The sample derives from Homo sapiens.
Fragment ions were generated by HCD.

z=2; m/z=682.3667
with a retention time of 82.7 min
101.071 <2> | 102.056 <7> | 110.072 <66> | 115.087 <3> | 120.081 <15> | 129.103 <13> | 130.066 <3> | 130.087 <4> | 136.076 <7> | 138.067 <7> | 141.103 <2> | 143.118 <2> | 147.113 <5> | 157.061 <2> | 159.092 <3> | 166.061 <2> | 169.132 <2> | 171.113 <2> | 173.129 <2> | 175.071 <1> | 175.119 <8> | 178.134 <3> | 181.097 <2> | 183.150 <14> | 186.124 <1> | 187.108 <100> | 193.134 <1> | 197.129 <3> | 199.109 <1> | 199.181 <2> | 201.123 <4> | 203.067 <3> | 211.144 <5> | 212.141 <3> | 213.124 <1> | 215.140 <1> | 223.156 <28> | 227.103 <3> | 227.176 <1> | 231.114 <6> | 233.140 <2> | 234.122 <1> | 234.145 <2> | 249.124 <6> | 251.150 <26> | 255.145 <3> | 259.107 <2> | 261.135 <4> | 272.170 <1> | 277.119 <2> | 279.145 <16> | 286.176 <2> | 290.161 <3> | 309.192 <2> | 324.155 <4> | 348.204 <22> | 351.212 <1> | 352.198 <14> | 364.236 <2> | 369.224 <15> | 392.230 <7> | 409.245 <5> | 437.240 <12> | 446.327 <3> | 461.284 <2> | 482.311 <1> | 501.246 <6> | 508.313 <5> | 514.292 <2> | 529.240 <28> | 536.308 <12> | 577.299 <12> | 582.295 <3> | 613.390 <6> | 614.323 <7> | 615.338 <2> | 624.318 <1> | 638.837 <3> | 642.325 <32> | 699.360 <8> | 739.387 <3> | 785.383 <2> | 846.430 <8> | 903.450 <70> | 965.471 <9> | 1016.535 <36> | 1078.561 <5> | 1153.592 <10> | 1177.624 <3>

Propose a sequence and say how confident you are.
PIHIGFGC(+57.02)IPPR
Probability: 99%

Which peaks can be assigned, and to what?
y1 175.119; y2 272.170; y3 369.224; y4 482.311; y6 699.360; y7 846.430; y8 903.450; y9 1016.535; y10 1153.592; y10++ 577.299; b2 211.144; b3 348.204; b4 461.284; y2-NH3 255.145; y3-H2O 351.212; y3-NH3 352.198; b2-H2O 193.134; a2 183.150; IG-CO internal 143.118; IG internal 171.113; IH-CO internal 223.156; IH internal 251.150; IHI internal 364.236; imm H 110.072; imm F 120.081

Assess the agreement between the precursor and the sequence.
The m/z calculates to 682.3688, so the error is -3.1 ppm.

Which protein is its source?
Cytochrome P450 2E1 (CYP2E1, P05181), residues 473 to 484.

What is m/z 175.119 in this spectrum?
At m/z 175.119 the ion is y1, which denotes the last residue (R), charge 1+.